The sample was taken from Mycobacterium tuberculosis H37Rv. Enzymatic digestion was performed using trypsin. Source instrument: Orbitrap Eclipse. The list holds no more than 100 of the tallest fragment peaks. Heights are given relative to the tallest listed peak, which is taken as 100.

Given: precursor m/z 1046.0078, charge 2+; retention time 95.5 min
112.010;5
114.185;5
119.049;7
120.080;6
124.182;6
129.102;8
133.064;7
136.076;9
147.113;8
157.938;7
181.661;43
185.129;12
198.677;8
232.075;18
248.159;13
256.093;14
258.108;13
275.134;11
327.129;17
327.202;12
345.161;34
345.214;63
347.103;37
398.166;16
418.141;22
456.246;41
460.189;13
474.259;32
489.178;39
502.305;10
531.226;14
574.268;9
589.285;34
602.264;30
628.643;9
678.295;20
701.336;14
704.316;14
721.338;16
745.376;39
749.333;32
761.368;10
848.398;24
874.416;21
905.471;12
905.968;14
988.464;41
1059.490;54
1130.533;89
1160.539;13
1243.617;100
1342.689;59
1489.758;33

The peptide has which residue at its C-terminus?
K = lysine.

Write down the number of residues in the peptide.
Length: 20 residues.

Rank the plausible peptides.
AADC[Carbamidomethyl]ALFVIAANEGVDEPTK - 99%

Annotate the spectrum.
- y12, 1243.617
- y11, 1130.533
- y3, 345.214
- y13, 1342.689
- y10, 1059.490
- y4-H2O, 456.246
- y9, 988.464
- y7, 745.376
- b5, 489.178
- internal-ADC[Carbamidomethyl], 347.103
- y5, 589.285
- internal-C[Carbamidomethyl]AL, 345.161
- y14, 1489.758
- b7, 749.333
- y4, 474.259
- b6, 602.264
- b8, 848.398
- b4, 418.141
- y8, 874.416
- internal-C[Carbamidomethyl]A, 232.075
- a7, 721.338
- y2, 248.159
- internal-DC[Carbamidomethyl]AL, 460.189
- b3, 258.108
- y3-H2O, 327.202
- internal-AL, 185.129
- a6, 574.268
- y1-H2O, 129.102
- y1, 147.113
- Imm-F, 120.080

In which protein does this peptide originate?
Elongation factor G-like protein (Rv0120c, P9WNM9), residues 111 to 130.

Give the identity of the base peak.
The identity of the m/z 1243.617 peak is y12: the last 12 residues (IAANEGVDEPTK), charge 1+.

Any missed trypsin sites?
Missed sites: 0.

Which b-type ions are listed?
b3, b4, b5, b6, b7 and b8.